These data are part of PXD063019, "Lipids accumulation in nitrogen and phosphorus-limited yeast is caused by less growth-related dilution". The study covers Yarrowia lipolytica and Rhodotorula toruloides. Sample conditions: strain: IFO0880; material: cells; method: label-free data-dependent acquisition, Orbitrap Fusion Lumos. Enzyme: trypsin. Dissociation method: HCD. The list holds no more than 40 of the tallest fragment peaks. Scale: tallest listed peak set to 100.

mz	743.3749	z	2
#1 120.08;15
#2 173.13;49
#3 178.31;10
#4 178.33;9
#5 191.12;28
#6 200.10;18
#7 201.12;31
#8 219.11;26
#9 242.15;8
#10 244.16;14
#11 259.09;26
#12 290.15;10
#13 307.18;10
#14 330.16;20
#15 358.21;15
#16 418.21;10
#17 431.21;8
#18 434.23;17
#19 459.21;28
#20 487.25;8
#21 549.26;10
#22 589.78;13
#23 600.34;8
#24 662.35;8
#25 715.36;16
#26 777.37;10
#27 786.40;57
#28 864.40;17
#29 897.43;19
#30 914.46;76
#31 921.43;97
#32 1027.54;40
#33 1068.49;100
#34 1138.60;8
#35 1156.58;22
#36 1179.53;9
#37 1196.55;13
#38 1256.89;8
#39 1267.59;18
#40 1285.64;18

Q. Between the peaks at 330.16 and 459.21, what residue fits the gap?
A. The step is 129.05; glutamate (E) has residue mass 129.04 and matches it.

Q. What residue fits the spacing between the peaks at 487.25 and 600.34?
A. For a gap of 113.09, the match is leucine or isoleucine (L/I), with residue mass 113.08.

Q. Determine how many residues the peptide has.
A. 13 residues long.

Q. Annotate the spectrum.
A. y2 +PK (244.16), y3 +N (358.21), y4 +E (487.25), y5 +I (600.34), y6 +D (715.36), y7 +A (786.40), y8 +Q (914.46), y9 +I (1027.54), y10 +E (1156.58), b2 +SL (201.12), b3 +E (330.16), b4 +E (459.21), y8-NH3 (897.43), a2 (173.13), a4 (431.21), int(QA) (200.10), int(IQ) (242.15), int(EE) (259.09)

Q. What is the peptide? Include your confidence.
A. SLEEIQADIENPK (firm, 99%)